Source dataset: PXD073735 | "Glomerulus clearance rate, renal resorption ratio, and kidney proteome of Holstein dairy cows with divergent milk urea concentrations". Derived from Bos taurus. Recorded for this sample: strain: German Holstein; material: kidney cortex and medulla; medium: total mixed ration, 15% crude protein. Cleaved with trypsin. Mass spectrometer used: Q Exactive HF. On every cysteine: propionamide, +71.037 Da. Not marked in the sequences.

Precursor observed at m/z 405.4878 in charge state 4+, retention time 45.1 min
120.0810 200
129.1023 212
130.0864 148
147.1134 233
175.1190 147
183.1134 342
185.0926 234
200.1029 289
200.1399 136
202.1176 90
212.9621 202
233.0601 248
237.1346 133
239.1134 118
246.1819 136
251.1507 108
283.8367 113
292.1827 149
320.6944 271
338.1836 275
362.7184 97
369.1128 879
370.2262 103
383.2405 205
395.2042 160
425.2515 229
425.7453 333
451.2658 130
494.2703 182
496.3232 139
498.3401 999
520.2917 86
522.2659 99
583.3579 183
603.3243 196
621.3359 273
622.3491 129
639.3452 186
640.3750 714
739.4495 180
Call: VTHLSTLQVGSLHVK
Probability correct: 0.99
Could also be: none in contention
Modified residues: none
Formula: C72H123N21O21
Explained intensity: 54%
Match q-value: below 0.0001
Taxon: Bos taurus
Measured neutral mass: 1617.922 Da
Order not fixed by the main ion series: V1-H3, S5-T6, L7-Q8
Fragment assignments: 147.1134: y1 | 246.1819: y2 | 383.2405: y3 | 496.3232: y4 | 583.3579: y5 | 292.1827: y5²⁺ | 640.3750: y6 | 320.6944: y6²⁺ | 739.4495: y7 | 370.2262: y7²⁺ | 338.1836: b3 | 451.2658: b4 | 639.3452: b6 | 129.1023: y1-H2O | 130.0864: y1-NH3 | 425.2515: y8-H2O²⁺ | 425.7453: y8-NH3²⁺ | 183.1134: b2-H2O | 520.2917: b5-H2O | 621.3359: b6-H2O | 237.1346: internal-HV | 239.1134: internal-TH | 251.1507: internal-HL | 395.2042: internal-GSLH